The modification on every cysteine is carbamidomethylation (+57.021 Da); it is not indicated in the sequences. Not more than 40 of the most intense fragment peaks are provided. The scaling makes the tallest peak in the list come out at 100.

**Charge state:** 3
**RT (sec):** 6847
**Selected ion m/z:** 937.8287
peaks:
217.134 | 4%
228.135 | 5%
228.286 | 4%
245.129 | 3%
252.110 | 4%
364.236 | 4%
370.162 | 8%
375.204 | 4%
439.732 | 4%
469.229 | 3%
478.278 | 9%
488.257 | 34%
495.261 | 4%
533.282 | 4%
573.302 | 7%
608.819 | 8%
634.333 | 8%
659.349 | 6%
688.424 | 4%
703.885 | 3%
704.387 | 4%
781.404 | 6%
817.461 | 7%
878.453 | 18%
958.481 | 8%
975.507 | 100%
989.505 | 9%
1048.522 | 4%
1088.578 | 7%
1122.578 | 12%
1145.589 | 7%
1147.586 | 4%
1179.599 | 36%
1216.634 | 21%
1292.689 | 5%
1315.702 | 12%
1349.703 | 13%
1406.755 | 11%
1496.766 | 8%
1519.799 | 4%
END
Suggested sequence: ILHNPLEGDVGAVFGLGFPPFTGGPFR [firm, 99%]
Monoisotopic mass: 2810.4544 Da
Precursor mass error: +3.5 ppm
Cleavages seen: 18 of 26
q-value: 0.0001
Protein: Trifunctional enzyme subunit alpha, mitochondrial (692820, Q2F686)
Peak identities:
ion	m/z
y9	975.507
y11	1179.599
y9++	488.257
b12	1216.634
y8	878.453
y13	1349.703
y10	1122.578
b13	1315.702
b4	478.278
b9	989.505
b12++	608.819
y6	634.333
y9-NH3	958.481
y14	1496.766
b11++	573.302
b11	1145.589
b7	817.461
b10	1088.578
y7	781.404
int. VGA	228.135
y12	1292.689
y5	533.282
int. FP-CO	217.134
b9++	495.261
b3	364.236
y8++	439.732
int. GAVF	375.204
int. HN	252.110
b6	688.424
b15	1519.799
int. FP	245.129

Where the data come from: The sample analysed here came from Bombyx mori. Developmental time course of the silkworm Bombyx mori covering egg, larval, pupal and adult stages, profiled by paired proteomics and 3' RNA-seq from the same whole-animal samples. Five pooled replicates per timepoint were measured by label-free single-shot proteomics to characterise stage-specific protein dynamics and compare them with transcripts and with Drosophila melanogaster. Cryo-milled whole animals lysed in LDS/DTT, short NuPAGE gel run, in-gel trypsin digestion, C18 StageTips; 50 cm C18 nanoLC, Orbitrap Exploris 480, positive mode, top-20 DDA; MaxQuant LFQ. The sample: material: whole animal; time: egg, freshly laid (white); stage: egg. Digestion enzyme: trypsin. Data were collected with HCD fragmentation on Orbitrap Exploris 480.